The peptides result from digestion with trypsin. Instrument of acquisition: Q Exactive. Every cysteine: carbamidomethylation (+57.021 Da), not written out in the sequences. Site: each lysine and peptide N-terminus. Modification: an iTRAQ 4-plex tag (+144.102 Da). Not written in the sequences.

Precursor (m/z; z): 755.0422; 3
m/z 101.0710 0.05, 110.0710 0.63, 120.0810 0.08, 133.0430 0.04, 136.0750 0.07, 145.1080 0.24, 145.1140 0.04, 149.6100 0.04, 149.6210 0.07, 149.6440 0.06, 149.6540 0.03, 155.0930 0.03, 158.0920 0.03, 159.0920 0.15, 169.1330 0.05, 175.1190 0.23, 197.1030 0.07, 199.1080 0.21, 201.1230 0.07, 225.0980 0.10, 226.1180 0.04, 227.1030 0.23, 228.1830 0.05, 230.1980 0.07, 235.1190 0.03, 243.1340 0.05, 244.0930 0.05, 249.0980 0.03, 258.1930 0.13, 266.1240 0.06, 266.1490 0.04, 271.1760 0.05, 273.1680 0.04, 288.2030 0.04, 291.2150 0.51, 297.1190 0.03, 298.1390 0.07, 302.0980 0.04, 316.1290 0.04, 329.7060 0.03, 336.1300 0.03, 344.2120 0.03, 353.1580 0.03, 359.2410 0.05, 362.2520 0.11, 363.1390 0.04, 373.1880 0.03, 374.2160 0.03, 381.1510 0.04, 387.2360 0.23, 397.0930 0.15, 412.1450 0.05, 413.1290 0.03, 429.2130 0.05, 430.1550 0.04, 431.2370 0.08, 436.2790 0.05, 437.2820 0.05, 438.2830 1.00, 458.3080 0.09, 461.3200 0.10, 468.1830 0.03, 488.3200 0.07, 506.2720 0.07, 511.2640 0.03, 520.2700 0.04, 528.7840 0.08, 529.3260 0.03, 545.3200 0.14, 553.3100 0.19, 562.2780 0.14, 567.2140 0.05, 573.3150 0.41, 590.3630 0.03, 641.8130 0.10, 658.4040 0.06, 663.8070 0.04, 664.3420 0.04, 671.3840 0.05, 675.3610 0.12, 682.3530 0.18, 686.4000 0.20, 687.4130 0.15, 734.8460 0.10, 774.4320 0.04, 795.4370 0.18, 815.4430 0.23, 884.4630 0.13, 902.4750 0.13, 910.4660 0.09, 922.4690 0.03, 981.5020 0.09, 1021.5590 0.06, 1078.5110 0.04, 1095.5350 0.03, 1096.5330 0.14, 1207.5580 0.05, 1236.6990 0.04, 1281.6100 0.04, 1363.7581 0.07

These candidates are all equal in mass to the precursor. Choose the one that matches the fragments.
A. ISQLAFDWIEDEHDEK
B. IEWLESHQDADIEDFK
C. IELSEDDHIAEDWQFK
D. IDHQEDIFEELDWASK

B. b and y ions matched to peaks: 2 for A, 17 for B, 4 for C and 2 for D.

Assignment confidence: confident, 99%
Fragment assignments:
- imm Q, 101.07
- imm H, 110.07
- imm F, 120.08
- whole tag, 145.11
- imm W, 159.09
- int(SH-CO), 197.10
- int(SH), 225.10
- a1, 230.20
- int(LE), 243.13
- int(QD), 244.09
- b1, 258.19
- int(HQ), 266.12
- y1, 291.22
- int(DAD), 302.10
- int(EW), 316.13
- int(SHQ), 353.16
- a2, 359.24
- int(HQD), 381.15
- b2, 387.24
- int(EWL), 429.21
- int(QDAD), 430.16
- y2, 438.28
- int(SHQD), 468.18
- b7-H2O^2, 511.26
- b7^2, 520.27
- a3, 545.32
- y3, 553.31
- b3, 573.32
- b9^2, 641.81
- a4, 658.40
- y4-H2O, 664.34
- y4, 682.35
- b4, 686.40
- b11^2, 734.85
- y5, 795.44
- b5, 815.44
- b6-H2O, 884.46
- b6, 902.48
- y6, 910.47
- y7, 981.50
- y8-H2O, 1078.51
- y8, 1096.53
- y9-NH3, 1207.56